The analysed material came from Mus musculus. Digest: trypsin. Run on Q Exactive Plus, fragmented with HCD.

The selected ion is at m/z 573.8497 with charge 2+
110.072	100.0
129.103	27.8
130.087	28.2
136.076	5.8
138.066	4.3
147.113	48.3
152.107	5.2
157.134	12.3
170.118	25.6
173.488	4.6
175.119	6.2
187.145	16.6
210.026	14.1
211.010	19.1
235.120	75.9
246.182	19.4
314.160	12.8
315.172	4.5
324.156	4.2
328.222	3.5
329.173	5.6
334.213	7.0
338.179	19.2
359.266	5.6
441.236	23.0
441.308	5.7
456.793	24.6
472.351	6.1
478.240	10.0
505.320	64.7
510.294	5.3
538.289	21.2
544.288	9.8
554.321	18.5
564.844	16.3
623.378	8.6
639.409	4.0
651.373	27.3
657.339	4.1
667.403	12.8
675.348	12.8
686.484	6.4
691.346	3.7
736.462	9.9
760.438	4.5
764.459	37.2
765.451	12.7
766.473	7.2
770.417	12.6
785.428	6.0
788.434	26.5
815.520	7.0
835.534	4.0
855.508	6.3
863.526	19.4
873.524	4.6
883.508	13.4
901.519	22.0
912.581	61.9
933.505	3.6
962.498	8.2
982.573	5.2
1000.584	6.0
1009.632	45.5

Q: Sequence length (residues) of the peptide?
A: Length: 9 residues.

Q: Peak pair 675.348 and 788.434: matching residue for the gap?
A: Subtraction gives 113.086, which matches the residue mass of leucine or isoleucine (L/I) (113.084).

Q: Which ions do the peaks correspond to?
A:
147.113  y1 +K
246.182  y2 +V
359.266  y3 +L
472.351  y4 +L
686.484  y5 +K[+86.0368]
815.520  y6 +E
912.581  y7 +P
456.793  y7^2
1009.632  y8 +P
505.320  y8^2
235.120  b2 +HP
675.348  b5 +PEK[+86.0368]
338.179  b5^2
788.434  b6 +L
901.519  b7 +L
1000.584  b8 +V
129.103  y1-H2O
130.087  y1-NH3
314.160  b3-H2O
657.339  b5-H2O
329.173  b5-H2O^2
770.417  b6-H2O
883.508  b7-H2O
982.573  b8-H2O
760.438  a6
873.524  a7
564.844  parent-H2O^2
324.156  int PPE
328.222  int K[+86.0368]L
441.236  int PEK[+86.0368]
441.308  int K[+86.0368]LL
538.289  int PPEK[+86.0368]
554.321  int PEK[+86.0368]L
651.373  int PPEK[+86.0368]L
667.403  int PEK[+86.0368]LL
764.459  int PPEK[+86.0368]LL
766.473  int PEK[+86.0368]LLV
110.072  Imm-H

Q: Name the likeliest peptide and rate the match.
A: HPPEK[+86.0368]LLVK
Posterior probability: 0.90

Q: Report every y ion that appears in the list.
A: y1, y2, y3, y4, y5, y6, y7 and y8.

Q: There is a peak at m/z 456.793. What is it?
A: m/z: 456.793 | Ion: y7^2 | Description: the last 7 residues (PEKLLVK), charge 2+

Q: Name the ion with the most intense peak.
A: m/z 110.072 = Imm-H; the immonium ion of histidine.